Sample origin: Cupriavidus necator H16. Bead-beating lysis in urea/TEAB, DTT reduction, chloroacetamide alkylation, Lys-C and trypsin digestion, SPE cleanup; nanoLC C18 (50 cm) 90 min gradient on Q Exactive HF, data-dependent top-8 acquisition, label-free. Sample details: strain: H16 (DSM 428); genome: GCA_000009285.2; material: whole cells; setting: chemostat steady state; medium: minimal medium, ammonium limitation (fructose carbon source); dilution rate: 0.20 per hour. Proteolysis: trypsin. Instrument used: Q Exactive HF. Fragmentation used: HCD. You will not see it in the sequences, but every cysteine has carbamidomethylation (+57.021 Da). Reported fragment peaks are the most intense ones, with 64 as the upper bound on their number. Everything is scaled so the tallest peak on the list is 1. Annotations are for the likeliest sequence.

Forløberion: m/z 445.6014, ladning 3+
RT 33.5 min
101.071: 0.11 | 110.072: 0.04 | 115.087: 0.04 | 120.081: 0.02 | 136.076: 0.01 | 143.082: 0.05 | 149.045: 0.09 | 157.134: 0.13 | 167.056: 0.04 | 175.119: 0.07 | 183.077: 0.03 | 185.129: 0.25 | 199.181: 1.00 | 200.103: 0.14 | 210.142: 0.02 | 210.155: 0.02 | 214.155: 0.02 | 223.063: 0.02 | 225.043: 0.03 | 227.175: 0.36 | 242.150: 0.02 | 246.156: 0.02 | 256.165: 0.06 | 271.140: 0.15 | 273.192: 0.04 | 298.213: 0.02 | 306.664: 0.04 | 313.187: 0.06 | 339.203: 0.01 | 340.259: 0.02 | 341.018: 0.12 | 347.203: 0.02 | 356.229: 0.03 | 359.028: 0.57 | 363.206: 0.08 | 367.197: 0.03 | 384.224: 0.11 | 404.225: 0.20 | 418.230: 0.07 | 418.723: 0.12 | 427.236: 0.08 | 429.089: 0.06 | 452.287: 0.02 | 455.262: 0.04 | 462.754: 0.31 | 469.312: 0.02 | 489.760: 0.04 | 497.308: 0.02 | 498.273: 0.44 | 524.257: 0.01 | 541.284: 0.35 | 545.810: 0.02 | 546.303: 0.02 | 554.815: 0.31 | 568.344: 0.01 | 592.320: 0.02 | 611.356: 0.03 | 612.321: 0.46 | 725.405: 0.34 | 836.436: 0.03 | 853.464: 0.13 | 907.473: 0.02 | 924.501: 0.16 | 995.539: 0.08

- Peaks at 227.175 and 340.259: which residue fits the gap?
  A gap of 113.084 fits leucine or isoleucine (L/I), residue mass 113.084.

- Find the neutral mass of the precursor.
  Evaluating 3 × (m/z − 1.00728) gives 1333.782 Da.

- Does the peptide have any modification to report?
  None to report.

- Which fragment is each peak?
  Q immonium at 101.071, H immonium at 110.072, int AA-CO at 115.087, int AA at 143.082, int IA-CO at 157.134, y1 at 175.119, int IA at 185.129, a2 at 199.181, int AQ at 200.103, int QL-CO at 214.155, b2 at 227.175, int QL at 242.150, y2 at 246.156, int IAA at 256.165, int AAQ at 271.140, int IIA at 298.213, y6++ at 306.664, int AQL at 313.187, b3 at 340.259, y3 at 347.203, y7++ at 363.206, int IAAQ at 384.224, y4 at 404.225, y8-H2O++ at 418.230, y8-NH3++ at 418.723, y8++ at 427.236, y9++ at 462.754, y10-NH3++ at 489.760, y10++ at 498.273, y5-NH3 at 524.257, y5 at 541.284, y11-H2O++ at 545.810, y11-NH3++ at 546.303, y11++ at 554.815, y12++ at 611.356, y6 at 612.321, y7 at 725.405, y8-NH3 at 836.436, y8 at 853.464, y9-NH3 at 907.473, y9 at 924.501, y10 at 995.539

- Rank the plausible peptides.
  LIIAAQLAHGTAR, probability 0.99